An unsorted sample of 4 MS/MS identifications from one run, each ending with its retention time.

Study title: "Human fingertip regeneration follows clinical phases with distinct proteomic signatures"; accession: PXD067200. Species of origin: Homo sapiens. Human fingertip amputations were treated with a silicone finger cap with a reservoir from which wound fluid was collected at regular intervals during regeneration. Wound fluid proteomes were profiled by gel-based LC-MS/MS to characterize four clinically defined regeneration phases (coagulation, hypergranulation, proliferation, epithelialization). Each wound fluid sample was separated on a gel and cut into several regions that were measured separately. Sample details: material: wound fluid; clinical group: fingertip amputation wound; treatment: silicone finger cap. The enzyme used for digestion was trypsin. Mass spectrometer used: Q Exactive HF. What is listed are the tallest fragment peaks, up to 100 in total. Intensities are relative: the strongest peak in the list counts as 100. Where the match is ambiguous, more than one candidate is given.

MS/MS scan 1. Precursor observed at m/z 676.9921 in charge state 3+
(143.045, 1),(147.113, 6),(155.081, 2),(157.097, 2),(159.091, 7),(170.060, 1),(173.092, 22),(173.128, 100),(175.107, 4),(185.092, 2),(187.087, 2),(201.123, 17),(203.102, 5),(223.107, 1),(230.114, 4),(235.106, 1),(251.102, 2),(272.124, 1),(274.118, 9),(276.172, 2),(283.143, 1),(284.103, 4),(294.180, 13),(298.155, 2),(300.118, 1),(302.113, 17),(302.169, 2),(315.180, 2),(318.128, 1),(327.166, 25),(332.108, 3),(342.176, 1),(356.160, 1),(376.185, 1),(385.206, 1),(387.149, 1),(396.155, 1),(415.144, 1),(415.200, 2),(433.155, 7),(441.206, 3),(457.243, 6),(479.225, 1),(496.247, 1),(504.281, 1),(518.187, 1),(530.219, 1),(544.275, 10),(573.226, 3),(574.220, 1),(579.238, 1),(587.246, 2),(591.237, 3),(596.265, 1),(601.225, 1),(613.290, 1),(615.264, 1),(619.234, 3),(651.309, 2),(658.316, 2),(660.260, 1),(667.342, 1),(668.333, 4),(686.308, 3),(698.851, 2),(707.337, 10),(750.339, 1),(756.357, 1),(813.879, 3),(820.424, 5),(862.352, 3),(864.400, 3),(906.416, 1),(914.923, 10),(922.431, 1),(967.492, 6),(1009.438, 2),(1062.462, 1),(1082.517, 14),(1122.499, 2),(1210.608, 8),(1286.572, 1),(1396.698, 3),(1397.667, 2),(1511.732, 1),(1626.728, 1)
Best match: SITTDDWKDFLYSYFK, 99%
Peak annotations: 147.113: y1; 159.091: immonium W; 173.128: a2; 175.107: int. TT-CO; 185.092: int. TT-H2O; 201.123: b2; 203.102: int. TT; 223.107: int. YS-CO; 251.102: int. YS; 274.118: int. DW-CO; 276.172: y2-H2O; 294.180: y2; 300.118: int. TTD-H2O; 302.113: int. DW; 302.169: b3; 315.180: int. WK; 318.128: int. TTD; 332.108: int. TDD; 376.185: int. DFL; 385.206: b4-H2O; 433.155: int. TTDD; 457.243: y3; 504.281: int. KDFL; 518.187: int. TDDW; 544.275: y4; 596.265: b10-H2O^2; 615.264: b6-H2O; 698.851: y10^2; 707.337: y5; 756.357: y11^2; 813.879: y12^2; 820.424: y6; 864.400: y13^2; 906.416: y14-NH3^2; 914.923: y14^2; 967.492: y7; 1062.462: b9; 1082.517: y8; 1210.608: y9; 1396.698: y10; 1511.732: y11; 1626.728: y12
Recorded at 97.9 min

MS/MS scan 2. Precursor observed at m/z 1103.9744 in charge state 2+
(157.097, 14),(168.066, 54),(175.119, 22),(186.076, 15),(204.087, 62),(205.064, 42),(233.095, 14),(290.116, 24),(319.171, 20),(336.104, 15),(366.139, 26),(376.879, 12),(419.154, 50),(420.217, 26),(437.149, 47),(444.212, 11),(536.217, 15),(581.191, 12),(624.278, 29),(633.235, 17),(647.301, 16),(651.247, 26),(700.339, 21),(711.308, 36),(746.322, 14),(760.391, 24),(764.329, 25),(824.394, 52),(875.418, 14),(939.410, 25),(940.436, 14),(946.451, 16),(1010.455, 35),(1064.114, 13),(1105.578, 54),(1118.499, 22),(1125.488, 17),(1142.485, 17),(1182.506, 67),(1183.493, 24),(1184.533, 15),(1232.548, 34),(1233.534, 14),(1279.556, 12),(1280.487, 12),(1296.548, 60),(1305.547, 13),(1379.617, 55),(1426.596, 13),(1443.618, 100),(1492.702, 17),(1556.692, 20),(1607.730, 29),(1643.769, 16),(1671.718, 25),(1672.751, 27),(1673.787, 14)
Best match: TMGM(ox)VDIFNGDADLSGM(ox)TGSR, 98%
Peak annotations: 175.119: y1; 205.064: int. GM(ox); 233.095: b2; 290.116: b3; 319.171: y3; 336.104: int. MGM(ox); 420.217: y4; 437.149: b4; 536.217: b5; 624.278: y6; 633.235: b6-H2O; 651.247: b6; 711.308: y7; 746.322: b7-H2O; 760.391: y8-CH4SO; 764.329: b7; 824.394: y8; 875.418: y9-CH4SO; 939.410: y9; 946.451: y10-CH4SO; 1010.455: y10; 1118.499: y12-CH4SO; 1125.488: y11; 1182.506: y12; 1232.548: y13-CH4SO; 1296.548: y13; 1379.617: y14-CH4SO; 1426.596: y14-NH3; 1443.618: y14; 1492.702: y15-CH4SO; 1556.692: y15; 1607.730: y16-CH4SO; 1671.718: y16
Recorded at 76.9 min

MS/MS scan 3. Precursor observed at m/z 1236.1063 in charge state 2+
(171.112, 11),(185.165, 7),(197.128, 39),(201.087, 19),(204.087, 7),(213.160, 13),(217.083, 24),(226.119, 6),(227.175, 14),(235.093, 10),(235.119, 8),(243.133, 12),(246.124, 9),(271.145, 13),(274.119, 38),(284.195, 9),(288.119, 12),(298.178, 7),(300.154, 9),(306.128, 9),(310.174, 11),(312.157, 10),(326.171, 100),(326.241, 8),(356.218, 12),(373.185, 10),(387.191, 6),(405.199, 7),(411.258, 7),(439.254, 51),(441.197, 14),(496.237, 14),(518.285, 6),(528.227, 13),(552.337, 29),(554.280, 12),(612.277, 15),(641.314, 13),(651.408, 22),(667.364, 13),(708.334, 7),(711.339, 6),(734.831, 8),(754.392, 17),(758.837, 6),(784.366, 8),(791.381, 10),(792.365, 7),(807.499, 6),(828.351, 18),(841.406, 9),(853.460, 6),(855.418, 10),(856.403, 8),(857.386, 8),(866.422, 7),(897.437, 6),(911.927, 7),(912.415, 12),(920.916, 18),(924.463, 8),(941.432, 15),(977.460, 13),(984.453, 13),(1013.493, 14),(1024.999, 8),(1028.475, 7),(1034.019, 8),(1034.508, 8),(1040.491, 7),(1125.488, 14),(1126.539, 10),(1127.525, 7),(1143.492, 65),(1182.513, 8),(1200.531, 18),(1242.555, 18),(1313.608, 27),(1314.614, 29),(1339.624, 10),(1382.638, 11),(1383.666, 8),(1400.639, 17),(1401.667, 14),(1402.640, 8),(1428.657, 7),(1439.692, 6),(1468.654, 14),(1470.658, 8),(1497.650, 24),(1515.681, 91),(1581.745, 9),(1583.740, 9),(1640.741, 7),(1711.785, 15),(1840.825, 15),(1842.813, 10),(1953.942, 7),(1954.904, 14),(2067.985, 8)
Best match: SWVPHTFESELSDPVELLVAES, 99%
Peak annotations: 217.083: y2-H2O; 235.093: y2; 246.124: a2; 274.119: b2; 284.195: int. LVA; 288.119: y3-H2O; 300.154: int. VAE; 306.128: y3; 312.157: int. DPV; 326.171: int. PVE; 326.241: int. LLV; 356.218: int. ELL; 373.185: b3; 387.191: y4-H2O; 405.199: y4; 439.254: int. PVEL; 441.197: int. DPVE; 518.285: y5; 552.337: int. PVELL; 612.277: int. PHTFE; 651.408: int. PVELLV; 708.334: b6; 855.418: b7; 856.403: b15^2; 911.927: b16-H2O^2; 920.916: b16^2; 977.460: b17^2; 984.453: b8; 1024.999: b18-H2O^2; 1034.019: b18^2; 1182.513: b10-H2O; 1200.531: b10; 1313.608: b11; 1314.614: b11 M+1; 1382.638: b12-H2O; 1400.639: b12; 1497.650: b13-H2O; 1515.681: b13; 1711.785: b15; 1840.825: b16; 1953.942: b17
Recorded at 106.1 min

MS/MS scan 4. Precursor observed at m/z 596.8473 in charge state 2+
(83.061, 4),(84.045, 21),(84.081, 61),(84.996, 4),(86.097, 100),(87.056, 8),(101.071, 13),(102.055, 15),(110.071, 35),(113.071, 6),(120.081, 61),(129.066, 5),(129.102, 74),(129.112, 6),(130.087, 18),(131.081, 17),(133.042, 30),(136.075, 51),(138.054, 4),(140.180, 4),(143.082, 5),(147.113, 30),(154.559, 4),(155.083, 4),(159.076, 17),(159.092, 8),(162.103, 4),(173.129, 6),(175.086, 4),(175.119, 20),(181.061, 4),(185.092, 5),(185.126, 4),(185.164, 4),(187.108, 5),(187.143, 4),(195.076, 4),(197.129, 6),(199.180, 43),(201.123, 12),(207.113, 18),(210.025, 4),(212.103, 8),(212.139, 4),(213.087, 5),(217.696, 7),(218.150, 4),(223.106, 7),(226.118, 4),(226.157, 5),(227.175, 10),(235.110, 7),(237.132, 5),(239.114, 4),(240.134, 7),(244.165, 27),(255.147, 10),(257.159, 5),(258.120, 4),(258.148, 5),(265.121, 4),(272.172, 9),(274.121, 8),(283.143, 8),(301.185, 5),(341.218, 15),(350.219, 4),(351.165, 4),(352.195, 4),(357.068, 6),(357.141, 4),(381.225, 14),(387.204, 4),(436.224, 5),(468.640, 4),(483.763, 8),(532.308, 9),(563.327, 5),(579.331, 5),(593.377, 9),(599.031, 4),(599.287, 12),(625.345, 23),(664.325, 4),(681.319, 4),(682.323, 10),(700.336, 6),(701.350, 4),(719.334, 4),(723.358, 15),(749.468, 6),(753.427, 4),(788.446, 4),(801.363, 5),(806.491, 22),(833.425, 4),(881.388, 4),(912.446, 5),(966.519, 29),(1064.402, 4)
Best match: LLC(cam)GGVLVHPK, 99%
Peak annotations: 84.081: immonium K-NH3; 86.097: immonium L/I; 110.071: immonium H; 129.102: y1-H2O; 130.087: y1-NH3; 133.042: immonium C(cam); 147.113: y1; 199.180: a2; 226.157: y2-H2O; 227.175: b2; 244.165: y2; 350.219: int. LVH; 381.225: y3; 387.204: b3; 483.763: y9^2; 593.377: y5; 749.468: y7; 806.491: y8; 966.519: y9
Recorded at 50.6 min